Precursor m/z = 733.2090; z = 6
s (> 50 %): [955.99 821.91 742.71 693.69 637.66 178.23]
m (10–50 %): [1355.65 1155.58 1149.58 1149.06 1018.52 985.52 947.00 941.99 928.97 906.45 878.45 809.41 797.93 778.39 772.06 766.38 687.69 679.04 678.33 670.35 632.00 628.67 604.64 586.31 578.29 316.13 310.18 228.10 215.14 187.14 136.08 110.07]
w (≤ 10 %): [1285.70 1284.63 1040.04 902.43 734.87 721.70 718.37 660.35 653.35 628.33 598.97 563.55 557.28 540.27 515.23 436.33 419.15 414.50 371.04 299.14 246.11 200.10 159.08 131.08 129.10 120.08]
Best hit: TGSAPHLTHHTLHNIHGVPAM[+15.9949]AQLTLSSLAEHHEVLTEYK - almost certain
Chemical formula: C193H301N57O59S; Calculated monoisotopic mass: 4393.2026 Da; Share of listed intensity explained: 77%; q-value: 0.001; Order not fixed by the main ion series: T1-G2, A4-H9, H10-I15, H16-G17, P19-A20, H33-V35, T37-E38, Y39-K40
Ions assigned:
693.69	b20+++
821.91	y14++
955.99	b18++
637.66	b18+++
742.71	b21+++
928.97	y16++
878.45	y15++
985.52	y17++
310.18	y2
906.45	b17++
809.41	b15++
604.64	b17+++
766.38	b22+++
316.13	int. PAM[+15.9949]
187.14	int. LT-CO
778.39	y13++
1018.52	y8
1155.58	y9
110.07	immonium H
1355.65	y11
678.33	y11++
1149.58	y20-H2O++
136.08	immonium Y
947.00	b18-H2O++
215.14	int. LT
586.31	int. PHLTH
1149.06	b22++
578.29	y9++
228.10	b3-H2O
902.43	b9
515.23	int. PAM[+15.9949]AQ
1040.04	b20++
653.35	y5
1284.63	y10
734.87	y12++
129.10	y1-H2O
159.08	b2
131.08	a2
299.14	b4-H2O
540.27	y4
246.11	b3
200.10	int. AQ

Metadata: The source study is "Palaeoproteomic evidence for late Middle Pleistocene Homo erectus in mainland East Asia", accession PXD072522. Recorded for this sample: method: data-dependent acquisition. Peptides were generated by digestion with trypsin. Acquired with HCD fragmentation.